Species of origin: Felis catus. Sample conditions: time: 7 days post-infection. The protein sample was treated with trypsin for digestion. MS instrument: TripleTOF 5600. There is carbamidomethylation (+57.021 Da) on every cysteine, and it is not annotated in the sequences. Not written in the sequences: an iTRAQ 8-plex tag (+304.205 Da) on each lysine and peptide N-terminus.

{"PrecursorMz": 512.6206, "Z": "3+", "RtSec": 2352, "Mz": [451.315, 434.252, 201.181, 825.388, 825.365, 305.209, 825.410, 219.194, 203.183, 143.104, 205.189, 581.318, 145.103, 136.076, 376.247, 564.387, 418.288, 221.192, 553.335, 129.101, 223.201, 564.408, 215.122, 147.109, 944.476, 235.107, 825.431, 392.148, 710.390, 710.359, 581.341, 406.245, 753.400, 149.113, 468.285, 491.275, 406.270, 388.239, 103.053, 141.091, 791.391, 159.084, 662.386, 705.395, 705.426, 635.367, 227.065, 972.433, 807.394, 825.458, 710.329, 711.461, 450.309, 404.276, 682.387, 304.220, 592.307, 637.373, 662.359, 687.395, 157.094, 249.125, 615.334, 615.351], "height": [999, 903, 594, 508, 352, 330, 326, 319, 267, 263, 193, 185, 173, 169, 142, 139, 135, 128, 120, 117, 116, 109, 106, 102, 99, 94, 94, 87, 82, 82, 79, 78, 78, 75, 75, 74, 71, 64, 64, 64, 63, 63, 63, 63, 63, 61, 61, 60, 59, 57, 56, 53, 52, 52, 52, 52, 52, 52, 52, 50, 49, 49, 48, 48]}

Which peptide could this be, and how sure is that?
EFEDFLK 0.98

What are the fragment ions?
mz,ion
305.21,whole tag
434.25,b1
451.32,y1
581.32,b2
710.36,b3
711.46,y3
825.39,b4

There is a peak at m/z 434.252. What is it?
Ion: b1. m/z: 434.252. Corresponds to the first residue (E), charge 1+.

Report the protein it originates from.
F-BAR domain-containing protein (PSTPIP2, A0ABI7YDM8), residues 37 to 43.

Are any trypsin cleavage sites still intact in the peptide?
No site was missed.